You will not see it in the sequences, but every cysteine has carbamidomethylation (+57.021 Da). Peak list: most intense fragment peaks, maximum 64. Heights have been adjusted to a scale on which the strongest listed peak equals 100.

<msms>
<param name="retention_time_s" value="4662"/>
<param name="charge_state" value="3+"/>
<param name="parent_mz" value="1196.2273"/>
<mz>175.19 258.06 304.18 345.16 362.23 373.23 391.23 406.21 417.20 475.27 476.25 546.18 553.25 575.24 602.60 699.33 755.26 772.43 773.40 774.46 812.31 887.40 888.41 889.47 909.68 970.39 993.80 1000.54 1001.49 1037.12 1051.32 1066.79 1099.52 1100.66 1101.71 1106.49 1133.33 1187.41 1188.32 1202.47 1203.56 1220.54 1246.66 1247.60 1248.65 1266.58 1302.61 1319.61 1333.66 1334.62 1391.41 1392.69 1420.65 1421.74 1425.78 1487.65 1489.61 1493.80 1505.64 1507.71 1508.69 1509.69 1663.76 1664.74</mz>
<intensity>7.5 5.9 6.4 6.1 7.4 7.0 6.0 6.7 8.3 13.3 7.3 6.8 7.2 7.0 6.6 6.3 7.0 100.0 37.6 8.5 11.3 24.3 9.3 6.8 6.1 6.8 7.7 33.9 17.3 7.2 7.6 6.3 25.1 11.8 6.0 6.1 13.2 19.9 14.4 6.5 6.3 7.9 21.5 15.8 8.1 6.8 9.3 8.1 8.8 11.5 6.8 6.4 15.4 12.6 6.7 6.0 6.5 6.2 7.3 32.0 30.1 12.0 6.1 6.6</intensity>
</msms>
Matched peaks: [(175.19, "y1 +R"), (304.18, "y2 +E"), (417.20, "y3 +L"), (546.18, "y4 +E"), (772.43, "y6 +PE"), (887.40, "y7 +D"), (1000.54, "y8 +L"), (1099.52, "y9 +V"), (1246.66, "y10 +F"), (1333.66, "y11 +S"), (1420.65, "y12 +S"), (1507.71, "y13 +S"), (1663.76, "y15 +GV"), (699.33, "b6"), (812.31, "b7 +L"), (970.39, "b9 +GT"), (1220.54, "b11 +YS"), (1319.61, "b12 +V"), (1505.64, "b14 +SV"), (755.26, "y6-NH3"), (1489.61, "y13-H2O"), (1202.47, "b11-H2O"), (1302.61, "b12-NH3"), (1487.65, "b14-H2O"), (773.40, "y6 M+1"), (888.41, "y7 M+1"), (1001.49, "y8 M+1"), (1100.66, "y9 M+1"), (1247.60, "y10 M+1"), (1421.74, "y12 M+1"), (1508.69, "y13 M+1"), (1664.74, "y15 M+1")]
Sequence: NPDKEDLGTYSVSVSDTDGVSSSFVLDPEELER
Reliability: 0.99
Could also be: none close
Mods: none | Monoisotopic mass: 3585.6482 Da | Precursor mass error: +3.3 ppm | Cleavages seen: 19 of 32 | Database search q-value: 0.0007 | Source protein: Myomesin-2 (MYOM2, P54296) | Protein positions: 971-1003 | Order not fixed by the main ion series: N1-D6, G8-T9, Y10-S11, S13-V14, S15-D18, G19-V20, P28-E29

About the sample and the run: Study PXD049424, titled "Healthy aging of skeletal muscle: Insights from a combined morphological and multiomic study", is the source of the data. Taxonomy: Homo sapiens. Sample conditions: material: skeletal muscle biopsy; clinical group: healthy (no neuromuscular disorder); extract: whole tissue protein lysate, tryptic digest. The protease here was trypsin. The instrument in this experiment was Orbitrap Fusion Lumos; ions were fragmented by HCD. Fragment m/z values are accurate only to about 0.5.